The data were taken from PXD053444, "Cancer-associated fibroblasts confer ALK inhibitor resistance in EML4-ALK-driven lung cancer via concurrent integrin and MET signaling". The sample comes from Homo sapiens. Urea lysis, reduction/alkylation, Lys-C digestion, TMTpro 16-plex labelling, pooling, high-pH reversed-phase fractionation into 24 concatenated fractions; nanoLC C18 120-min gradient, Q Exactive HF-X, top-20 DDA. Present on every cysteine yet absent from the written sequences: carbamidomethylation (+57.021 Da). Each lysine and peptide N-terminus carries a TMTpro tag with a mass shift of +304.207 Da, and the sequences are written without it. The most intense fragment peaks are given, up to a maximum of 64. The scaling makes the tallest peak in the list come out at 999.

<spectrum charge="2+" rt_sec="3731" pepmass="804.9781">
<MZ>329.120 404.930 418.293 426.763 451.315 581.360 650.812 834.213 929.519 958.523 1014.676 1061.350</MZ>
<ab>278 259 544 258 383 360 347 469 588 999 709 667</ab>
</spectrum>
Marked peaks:
ion	m/z
y1 +K	451.315
y5	929.519
b1 +L	418.293
b2 +Y	581.360
b5 +VYD	958.523
First choice: LYVYDLSK
Assignment confidence: 0.98
Calculated mass: 1607.9420 Da; Mass error: -0.2 ppm; Matched intensity: 49%; Protein match: Desumoylating isopeptidase 1 (DESI1, Q6ICB0); Position in protein: 11-18; Observed mass: 1607.942 Da